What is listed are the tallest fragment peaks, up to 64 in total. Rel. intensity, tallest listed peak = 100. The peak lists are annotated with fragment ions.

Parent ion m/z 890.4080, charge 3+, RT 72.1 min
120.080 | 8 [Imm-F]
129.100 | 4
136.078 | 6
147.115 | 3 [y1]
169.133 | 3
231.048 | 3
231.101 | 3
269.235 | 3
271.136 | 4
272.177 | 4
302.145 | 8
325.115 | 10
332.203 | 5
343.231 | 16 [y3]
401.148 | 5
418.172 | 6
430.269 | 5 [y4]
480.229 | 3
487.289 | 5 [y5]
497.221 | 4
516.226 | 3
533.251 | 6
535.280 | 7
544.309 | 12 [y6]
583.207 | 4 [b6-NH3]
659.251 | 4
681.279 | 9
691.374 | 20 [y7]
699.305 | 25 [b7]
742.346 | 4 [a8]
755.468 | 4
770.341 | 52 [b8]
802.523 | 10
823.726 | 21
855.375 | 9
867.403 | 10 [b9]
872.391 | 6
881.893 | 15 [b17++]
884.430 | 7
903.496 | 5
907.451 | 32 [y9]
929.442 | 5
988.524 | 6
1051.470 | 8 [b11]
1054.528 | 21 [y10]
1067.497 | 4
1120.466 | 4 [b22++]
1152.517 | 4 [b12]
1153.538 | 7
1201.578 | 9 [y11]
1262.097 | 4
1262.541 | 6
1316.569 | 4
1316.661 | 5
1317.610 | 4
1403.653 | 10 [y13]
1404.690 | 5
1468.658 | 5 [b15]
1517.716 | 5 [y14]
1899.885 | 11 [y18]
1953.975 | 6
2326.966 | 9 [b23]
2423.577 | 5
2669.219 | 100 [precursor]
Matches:
1. NSSSSHVAPPSTNSDFFSEFGGSPVK (0.99)
Chemical formula: C116H169N31O42; Theoretical neutral mass: 2668.2041 Da; Precursor error: -0.7 ppm; Bond coverage: 15 of 25; Precursor neutral mass: 2668.202 Da

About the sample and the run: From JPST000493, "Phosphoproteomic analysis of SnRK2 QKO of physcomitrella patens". Sample conditions: organism: Physcomitrella patens. Proteins were cut into peptides with trypsin. Instrument: TripleTOF 5600.